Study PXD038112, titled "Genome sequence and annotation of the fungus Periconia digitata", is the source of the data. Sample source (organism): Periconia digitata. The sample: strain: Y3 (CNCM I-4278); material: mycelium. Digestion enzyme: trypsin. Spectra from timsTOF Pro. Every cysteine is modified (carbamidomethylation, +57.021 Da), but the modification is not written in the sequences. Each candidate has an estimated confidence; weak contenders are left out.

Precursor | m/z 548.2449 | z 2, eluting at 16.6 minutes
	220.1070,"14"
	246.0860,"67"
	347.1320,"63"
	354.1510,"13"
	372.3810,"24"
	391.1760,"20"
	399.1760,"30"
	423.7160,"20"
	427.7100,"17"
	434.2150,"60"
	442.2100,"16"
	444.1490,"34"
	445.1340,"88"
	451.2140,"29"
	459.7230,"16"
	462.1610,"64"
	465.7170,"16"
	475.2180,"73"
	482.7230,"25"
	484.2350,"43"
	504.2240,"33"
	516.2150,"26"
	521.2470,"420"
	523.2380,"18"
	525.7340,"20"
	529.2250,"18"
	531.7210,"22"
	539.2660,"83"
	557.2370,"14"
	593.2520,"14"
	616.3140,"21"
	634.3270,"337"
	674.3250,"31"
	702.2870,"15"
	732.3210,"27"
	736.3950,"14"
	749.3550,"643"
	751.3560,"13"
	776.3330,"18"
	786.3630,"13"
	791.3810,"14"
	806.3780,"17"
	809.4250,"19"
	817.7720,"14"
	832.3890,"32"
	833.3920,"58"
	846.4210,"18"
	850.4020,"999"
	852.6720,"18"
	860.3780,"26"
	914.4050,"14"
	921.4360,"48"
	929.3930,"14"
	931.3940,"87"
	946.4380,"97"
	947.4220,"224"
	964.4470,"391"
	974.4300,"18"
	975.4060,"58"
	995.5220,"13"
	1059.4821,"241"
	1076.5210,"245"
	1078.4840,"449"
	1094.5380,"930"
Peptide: MNTDLSQMR
Posterior probability: 99%
Other contenders: none found
PTMs: none; Calculated monoisotopic mass: 1094.4849 Da; Mass error: -8.8 ppm; Intensity explained: 55%; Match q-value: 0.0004; Source protein: VWFA domain-containing protein (PDIGIT_LOCUS14323, A0A9W4URR4); Protein's organism: Periconia digitata; Measured neutral mass: 1094.475 Da; Peptide ends: one end was not made by the enzyme; Order not fixed by the main ion series: Q7-R9
Fragment matches: 434.2150 -> y3+, 521.2470 -> y4+, 634.3270 -> y5+, 749.3550 -> y6+, 850.4020 -> y7+, 964.4470 -> y8+, 482.7230 -> y8++, 246.0860 -> b2+, 347.1320 -> b3+, 462.1610 -> b4+, 504.2240 -> y4-NH3+, 616.3140 -> y5-H2O+, 732.3210 -> y6-NH3+, 832.3890 -> y7-H2O+, 946.4380 -> y8-H2O+, 947.4220 -> y8-NH3+, 444.1490 -> b4-H2O+, 445.1340 -> b4-NH3+, 557.2370 -> b5-H2O+